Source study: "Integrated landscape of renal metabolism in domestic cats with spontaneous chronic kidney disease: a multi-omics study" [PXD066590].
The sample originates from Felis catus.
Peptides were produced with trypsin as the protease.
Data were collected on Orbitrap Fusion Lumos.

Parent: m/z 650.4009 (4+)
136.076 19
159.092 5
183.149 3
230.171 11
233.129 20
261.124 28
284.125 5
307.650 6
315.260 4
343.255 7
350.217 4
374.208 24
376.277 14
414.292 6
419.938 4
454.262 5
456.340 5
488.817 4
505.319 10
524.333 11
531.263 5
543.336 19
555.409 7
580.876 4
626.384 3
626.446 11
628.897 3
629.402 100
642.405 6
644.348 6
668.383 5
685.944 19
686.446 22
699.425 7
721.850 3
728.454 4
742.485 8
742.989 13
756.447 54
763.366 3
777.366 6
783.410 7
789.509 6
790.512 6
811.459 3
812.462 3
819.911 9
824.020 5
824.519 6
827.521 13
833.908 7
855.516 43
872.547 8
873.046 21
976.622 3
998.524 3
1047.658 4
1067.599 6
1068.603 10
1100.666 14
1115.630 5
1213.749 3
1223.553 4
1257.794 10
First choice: (+229.16)-IAEVGGVPYLLPLANK(+229.16)EK(+229.16)
Conf.: 0.99
Molecular formula: C113[13C]12H207N24[15N]3O31; Monoisotopic mass: 2597.5765 Da; From protein: Chromosome 11 open reading frame 54 (CD1H11orf54, A0ABI7XIT2); Position in protein: 42-59; Protein's organism: Felis catus; Precursor neutral mass: 2597.574 Da
Peak assignments: 136.076 = imm Y | 230.171 = intact tag | 233.129 = internal PY-CO | 261.124 = internal PY | 315.260 = a1 | 343.255 = b1 | 374.208 = internal PYL | 376.277 = y1 | 414.292 = b2 | 419.938 = y7(3+) | 488.817 = y4(2+) | 505.319 = y2 | 524.333 = y5(2+) | 543.336 = b3 | 580.876 = y6(2+) | 629.402 = y7(2+) | 642.405 = b4 | 685.944 = y8(2+) | 686.446 = y8(2+)+i | 699.425 = b5 | 728.454 = a6 | 742.485 = y9(2+) | 742.989 = y9(2+)+i | 756.447 = b6 | 824.020 = y10(2+) | 824.519 = y10(2+)+i | 827.521 = a7 | 855.516 = b7 | 872.547 = y11(2+) | 976.622 = y4 | 1047.658 = y5 | 1115.630 = b9 | 1257.794 = y7